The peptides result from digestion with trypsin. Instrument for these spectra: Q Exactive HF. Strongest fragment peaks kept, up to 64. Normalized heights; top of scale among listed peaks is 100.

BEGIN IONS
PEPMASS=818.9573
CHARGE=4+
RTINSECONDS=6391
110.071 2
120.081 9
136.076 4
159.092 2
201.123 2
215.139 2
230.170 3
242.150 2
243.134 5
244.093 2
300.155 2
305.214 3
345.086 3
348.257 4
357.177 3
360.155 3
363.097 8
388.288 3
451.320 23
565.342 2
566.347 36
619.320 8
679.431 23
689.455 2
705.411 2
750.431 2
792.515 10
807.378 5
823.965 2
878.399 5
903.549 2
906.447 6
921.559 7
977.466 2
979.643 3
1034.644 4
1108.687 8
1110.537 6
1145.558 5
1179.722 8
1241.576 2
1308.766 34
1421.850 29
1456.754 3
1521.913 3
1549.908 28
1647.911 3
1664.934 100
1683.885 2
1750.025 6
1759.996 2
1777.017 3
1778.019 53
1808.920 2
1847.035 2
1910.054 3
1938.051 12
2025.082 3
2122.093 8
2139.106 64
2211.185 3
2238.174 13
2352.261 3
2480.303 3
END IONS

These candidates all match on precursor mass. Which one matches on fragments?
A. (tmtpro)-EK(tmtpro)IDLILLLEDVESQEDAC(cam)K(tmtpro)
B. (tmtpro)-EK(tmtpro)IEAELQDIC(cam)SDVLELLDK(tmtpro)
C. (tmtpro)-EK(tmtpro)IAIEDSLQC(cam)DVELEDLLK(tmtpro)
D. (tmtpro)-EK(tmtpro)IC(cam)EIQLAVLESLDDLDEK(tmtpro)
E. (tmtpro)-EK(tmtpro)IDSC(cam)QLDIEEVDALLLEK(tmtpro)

(B)

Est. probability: 0.99
Fragment matches: 451.320: y1+, 566.347: y2+, 679.431: y3+, 792.515: y4+, 921.559: y5+, 1034.644: y6+, 979.643: b3+, 1108.687: b4+, 1179.722: b5+, 1308.766: b6+, 1421.850: b7+, 1549.908: b8+, 1664.934: b9+, 1778.019: b10+, 1938.051: b11+, 2025.082: b12+, 2352.261: b15+, 903.549: y5-H2O+, 1647.911: b9-NH3+, 823.965: b9-H2O++, 1759.996: b10-H2O+, 2122.093: b13-H2O+, 1521.913: a8+, 1750.025: a10+, 1910.054: a11+, 215.139: internal-IE-CO, 242.150: internal-LQ, 243.134: internal-IE, 244.093: internal-QD, 345.086: internal-C(cam)SD-H2O, 357.177: internal-LQD, 363.097: internal-C(cam)SD, 305.214: whole tag